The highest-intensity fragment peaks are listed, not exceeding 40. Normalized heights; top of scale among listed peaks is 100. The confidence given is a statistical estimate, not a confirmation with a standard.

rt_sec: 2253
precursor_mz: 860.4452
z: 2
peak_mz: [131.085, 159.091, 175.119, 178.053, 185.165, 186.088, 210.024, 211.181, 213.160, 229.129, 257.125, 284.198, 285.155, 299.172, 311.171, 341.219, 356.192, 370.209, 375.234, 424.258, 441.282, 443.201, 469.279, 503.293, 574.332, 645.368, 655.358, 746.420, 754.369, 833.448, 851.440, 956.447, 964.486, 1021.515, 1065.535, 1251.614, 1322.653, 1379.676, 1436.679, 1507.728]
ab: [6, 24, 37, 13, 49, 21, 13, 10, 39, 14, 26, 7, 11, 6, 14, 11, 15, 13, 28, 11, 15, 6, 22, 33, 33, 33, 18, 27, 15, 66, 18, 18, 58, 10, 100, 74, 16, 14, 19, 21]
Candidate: VLAGGAWTMSTAAGATVR (99%)
Modifications: none
Elemental formula: C74H122N22O23S
Theoretical neutral mass: 1718.8774 Da
Intensity explained: 82%
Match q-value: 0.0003
Identified fragments: W immonium at 159.091, y(1) at 175.119, a(2) at 185.165, int AGG at 186.088, b(2) at 213.160, int AGGA at 257.125, b(3) at 284.198, int LAGG at 299.172, b(4) at 341.219, y(3) at 375.234, a(6) at 441.282, b(6) at 469.279, y(5) at 503.293, y(6) at 574.332, y(7) at 645.368, b(7) at 655.358, y(8) at 746.420, y(16) 2+ at 754.369, y(9) at 833.448, p-H2O 2+ at 851.440, y(10) at 964.486, y(11) at 1065.535, y(12) at 1251.614, y(13) at 1322.653, y(14) at 1379.676, y(16) at 1507.728

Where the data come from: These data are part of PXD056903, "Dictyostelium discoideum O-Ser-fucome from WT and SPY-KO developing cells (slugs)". Sample species: Dictyostelium discoideum. Experimental condition: strain: AX3; genotype: wild type; treatment: immunoprecipitation with anti-O-Ser-fucose antibody; extract: anti-FOS immunoprecipitate. Digestion: trypsin. Tandem mass spectra were obtained on Q Exactive Plus by means of HCD fragmentation.